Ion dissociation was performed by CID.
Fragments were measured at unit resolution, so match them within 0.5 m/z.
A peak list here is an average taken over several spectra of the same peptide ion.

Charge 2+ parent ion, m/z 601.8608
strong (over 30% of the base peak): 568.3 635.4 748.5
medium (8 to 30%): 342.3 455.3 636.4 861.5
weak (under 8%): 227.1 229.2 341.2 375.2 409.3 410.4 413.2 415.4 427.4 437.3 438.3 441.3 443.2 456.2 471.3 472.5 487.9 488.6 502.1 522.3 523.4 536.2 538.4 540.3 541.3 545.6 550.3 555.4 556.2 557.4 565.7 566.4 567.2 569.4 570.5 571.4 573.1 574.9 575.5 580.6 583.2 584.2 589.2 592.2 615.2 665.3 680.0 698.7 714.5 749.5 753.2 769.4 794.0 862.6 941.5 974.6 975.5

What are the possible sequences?
IDLLLPYLSR
How sure: high

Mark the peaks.
y5 635.4
y6 748.5
y7 861.5
y8 974.6
y8(2+) 487.9
b2 229.2
b3 342.3
b4 455.3
b5 568.3
b8 941.5
b4-H2O 437.3
b5-H2O 550.3
a4 427.4
b4-H2O iso1 438.3
b4 iso1 456.2
b5 iso1 569.4
y5 iso1 636.4
y6 iso1 749.5
y7 iso1 862.6
y8 iso1 975.5

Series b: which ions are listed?
b2, b3, b4, b5 and b8.

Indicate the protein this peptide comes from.
AP-1 complex subunit beta-1 (apl2, O43079), residues 427 to 436.

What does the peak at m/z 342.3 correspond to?
The signal at m/z 342.3 is annotated b3: the first 3 residues (IDL), charge 1+.

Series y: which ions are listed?
y5, y6, y7 and y8.